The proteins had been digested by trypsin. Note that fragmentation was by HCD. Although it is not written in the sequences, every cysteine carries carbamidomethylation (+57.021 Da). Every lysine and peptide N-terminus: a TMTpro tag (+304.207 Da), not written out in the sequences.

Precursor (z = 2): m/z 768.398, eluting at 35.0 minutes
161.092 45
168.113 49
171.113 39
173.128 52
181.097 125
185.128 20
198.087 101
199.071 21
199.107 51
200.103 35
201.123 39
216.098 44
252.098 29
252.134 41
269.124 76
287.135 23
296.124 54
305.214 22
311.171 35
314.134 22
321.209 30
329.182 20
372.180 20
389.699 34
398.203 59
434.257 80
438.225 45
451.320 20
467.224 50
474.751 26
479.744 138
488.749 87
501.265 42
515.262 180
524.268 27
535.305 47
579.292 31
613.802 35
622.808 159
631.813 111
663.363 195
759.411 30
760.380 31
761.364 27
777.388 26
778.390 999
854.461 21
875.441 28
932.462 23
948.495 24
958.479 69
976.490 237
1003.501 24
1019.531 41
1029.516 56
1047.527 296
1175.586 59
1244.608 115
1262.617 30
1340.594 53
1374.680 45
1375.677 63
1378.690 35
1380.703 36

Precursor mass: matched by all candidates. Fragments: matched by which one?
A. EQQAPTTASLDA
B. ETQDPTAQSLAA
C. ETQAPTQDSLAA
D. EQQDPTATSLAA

Option B. Matched b and y ions stand at 1 for A, 10 for B, 7 for C and 6 for D.

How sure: confident, 99%
Interpreted peaks:
161.092  y2+
171.113  int. PT-CO
173.128  int. SL-CO
181.097  int. PT-H2O
185.128  int. LA
198.087  int. QS-H2O
199.107  int. PT
200.103  int. AQ
201.123  int. SL
216.098  int. QS
269.124  int. AQS-H2O
287.135  int. AQS
296.124  int. DPT-H2O
305.214  tag ion
311.171  int. QSL-H2O
314.134  int. DPT
329.182  int. QSL
398.203  int. PTAQ
434.257  b1+
535.305  b2+
663.363  b3+
760.380  b4-H2O+
761.364  b4-NH3+
778.390  b4+
875.441  b5+
948.495  a6+
958.479  b6-H2O+
976.490  b6+
1019.531  a7+
1029.516  b7-H2O+
1047.527  b7+
1175.586  b8+
1244.608  b9-H2O+
1262.617  b9+